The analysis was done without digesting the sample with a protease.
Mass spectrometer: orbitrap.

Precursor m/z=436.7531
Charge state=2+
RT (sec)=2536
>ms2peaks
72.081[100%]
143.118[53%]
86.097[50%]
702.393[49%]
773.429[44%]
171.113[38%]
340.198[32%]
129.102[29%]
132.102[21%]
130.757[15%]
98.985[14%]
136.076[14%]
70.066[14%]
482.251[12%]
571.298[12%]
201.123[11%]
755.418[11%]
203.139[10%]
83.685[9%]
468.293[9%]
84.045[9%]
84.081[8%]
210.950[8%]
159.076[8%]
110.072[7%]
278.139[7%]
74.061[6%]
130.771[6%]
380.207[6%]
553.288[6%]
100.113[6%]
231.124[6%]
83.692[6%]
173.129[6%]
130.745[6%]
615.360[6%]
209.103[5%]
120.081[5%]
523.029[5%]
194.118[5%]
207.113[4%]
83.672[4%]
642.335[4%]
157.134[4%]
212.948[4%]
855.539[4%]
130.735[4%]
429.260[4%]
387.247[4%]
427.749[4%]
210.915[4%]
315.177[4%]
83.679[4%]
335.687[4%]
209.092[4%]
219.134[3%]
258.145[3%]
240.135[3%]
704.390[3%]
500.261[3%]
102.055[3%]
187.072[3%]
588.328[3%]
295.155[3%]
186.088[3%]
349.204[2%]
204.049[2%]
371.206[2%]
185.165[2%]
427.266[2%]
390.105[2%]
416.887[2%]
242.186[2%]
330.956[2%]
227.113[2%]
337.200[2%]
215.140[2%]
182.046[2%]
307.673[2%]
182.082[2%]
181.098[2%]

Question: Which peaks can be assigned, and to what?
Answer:
  132.102 y1 +L
  203.139 y2 +A
  340.198 y3 +H
  468.293 y4 +K
  615.360 y5 +F
  702.393 y6 +S
  773.429 y7 +A
  171.113 b2 +VA
  258.145 b3 +S
  335.687 b6++ +FKH
  371.206 b7++ +A
  755.418 y7-H2O
  240.135 b3-H2O
  143.118 a2
  427.749 precursor-H2O++
  159.076 internal AS
  209.103 internal HA
  337.200 internal KHA
  500.261 internal SFKH
  72.081 imm. V
  84.081 imm. K-NH3
  86.097 imm. L/I
  110.072 imm. H
  120.081 imm. F

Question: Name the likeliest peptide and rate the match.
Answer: VASFKHAL
Confidence: 99%
Other candidates: none found